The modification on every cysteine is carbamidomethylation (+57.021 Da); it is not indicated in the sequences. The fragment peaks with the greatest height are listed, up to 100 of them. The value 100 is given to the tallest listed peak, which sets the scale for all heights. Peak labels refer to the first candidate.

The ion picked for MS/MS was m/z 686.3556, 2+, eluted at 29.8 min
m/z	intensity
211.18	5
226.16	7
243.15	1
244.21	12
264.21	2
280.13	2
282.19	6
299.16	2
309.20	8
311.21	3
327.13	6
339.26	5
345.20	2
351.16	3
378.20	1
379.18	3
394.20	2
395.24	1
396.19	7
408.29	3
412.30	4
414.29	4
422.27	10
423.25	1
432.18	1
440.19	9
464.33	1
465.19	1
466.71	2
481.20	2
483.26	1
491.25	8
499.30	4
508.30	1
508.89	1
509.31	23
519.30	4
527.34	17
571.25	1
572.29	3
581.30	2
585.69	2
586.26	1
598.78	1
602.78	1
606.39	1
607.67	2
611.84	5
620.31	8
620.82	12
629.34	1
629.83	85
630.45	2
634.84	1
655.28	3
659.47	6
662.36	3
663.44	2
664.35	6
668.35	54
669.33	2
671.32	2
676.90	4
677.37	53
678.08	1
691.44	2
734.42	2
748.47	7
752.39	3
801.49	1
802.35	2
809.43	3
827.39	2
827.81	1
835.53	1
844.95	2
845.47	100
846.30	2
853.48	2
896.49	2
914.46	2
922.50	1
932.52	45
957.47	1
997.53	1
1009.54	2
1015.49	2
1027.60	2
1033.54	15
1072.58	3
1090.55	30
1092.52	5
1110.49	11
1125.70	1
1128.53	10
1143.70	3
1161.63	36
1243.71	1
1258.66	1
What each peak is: 244.21 is y2 | 345.20 is y3 | 519.30 is y5 | 620.31 is y6 | 691.44 is y7 | 748.47 is y8 | 845.47 is y9 | 932.52 is y10 | 1033.54 is y11 | 1090.55 is y12 | 1161.63 is y13 | 581.30 is y13^2 | 629.83 is y14^2 | 211.18 is b2 | 282.19 is b3 | 339.26 is b4 | 440.19 is b5 | 527.34 is b6 | 752.39 is b9 | 853.48 is b10 | 1128.53 is b13 | 226.16 is y2-H2O | 327.13 is y3-H2O | 827.39 is y9-H2O | 1072.58 is y12-H2O | 1143.70 is y13-H2O | 620.82 is y14-H2O^2 | 422.27 is b5-H2O | 509.31 is b6-H2O | 664.35 is b8-NH3 | 1009.54 is b12-H2O | 1110.49 is b13-H2O | 311.21 is a4 | 412.30 is a5 | 499.30 is a6 | 677.37 is precursor-H2O^2 | 423.25 is b5-H2O M+1 | 846.30 is y9 M+1
ID: LPAGTSPGATSSTPK (confidence 99%)
Mods: none | Chemical formula: C58H98N16O22 | Calculated mass: 1370.7042 Da | Precursor mass error: -5.5 ppm | Intensity explained: 75% | Bond coverage: 12 of 14 | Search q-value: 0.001 | Source protein: Uncharacterized protein (AB1Y20_020005, A0AB34JSF3) | Organism: Prymnesium parvum | Peptide ends: one end was not made by the enzyme | Residues whose order the peaks leave open: P14-K15

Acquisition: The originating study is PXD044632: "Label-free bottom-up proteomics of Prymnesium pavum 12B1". Organism of origin: Prymnesium parvum. Sample conditions: strain: 12B1; material: lyophilized cell pellet; extract: tryptic peptides (urea/SDS lysate). Cleaved with trypsin. MS instrument: Orbitrap Fusion | fragmentation: CID. Low-resolution MS/MS; allow 0.5 m/z on fragment masses.